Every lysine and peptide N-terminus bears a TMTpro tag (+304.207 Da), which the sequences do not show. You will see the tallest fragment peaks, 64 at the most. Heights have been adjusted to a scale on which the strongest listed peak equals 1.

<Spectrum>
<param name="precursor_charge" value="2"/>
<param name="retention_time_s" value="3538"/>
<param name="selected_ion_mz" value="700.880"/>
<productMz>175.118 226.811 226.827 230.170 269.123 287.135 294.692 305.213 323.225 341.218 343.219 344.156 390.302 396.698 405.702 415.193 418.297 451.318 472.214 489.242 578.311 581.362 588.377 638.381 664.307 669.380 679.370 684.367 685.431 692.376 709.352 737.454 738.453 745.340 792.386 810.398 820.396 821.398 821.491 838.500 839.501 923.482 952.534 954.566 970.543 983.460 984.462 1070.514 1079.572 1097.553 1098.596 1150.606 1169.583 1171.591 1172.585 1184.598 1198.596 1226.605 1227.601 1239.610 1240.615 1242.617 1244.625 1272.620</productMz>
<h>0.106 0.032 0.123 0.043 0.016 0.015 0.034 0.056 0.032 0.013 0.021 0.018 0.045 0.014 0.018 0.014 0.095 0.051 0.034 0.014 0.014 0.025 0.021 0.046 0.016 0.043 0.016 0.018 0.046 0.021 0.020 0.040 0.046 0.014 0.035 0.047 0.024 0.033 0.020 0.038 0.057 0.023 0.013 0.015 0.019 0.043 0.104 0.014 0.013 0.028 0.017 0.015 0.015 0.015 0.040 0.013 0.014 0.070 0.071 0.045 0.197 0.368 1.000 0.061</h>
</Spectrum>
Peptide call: LYGVTMQER (strong)
Molecular formula: C55[13C]7H102N14[15N]2O18S | Theoretical neutral mass: 1399.7454 Da | Intensity explained: 15% | Cleavages seen: 6 of 8 | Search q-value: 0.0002 | Protein match: Chromosome partition protein Smc (smc, Q6MNS9) | Precursor neutral mass: 1399.745 Da | Order not shown by the fragments: M6-E8
Assigned peaks: 175.118: y1, 664.307: y5, 820.396: y7, 983.460: y8, 418.297: b1, 581.362: b2, 638.381: b3, 737.454: b4, 838.500: b5, 287.135: y2-NH3, 415.193: y3-NH3, 390.302: a1, 305.213: whole tag

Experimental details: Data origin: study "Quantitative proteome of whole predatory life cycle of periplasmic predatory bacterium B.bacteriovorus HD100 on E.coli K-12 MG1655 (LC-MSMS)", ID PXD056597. The sample under study is from Bdellovibrio bacteriovorus HD100. Recorded for this sample: strain: HD100 and K-12 MG1655; material: cell pellet; genotype: wild type; medium: Ca/HEPES buffer. The proteins had been digested by trypsin. Acquisition was done on Orbitrap Fusion Lumos.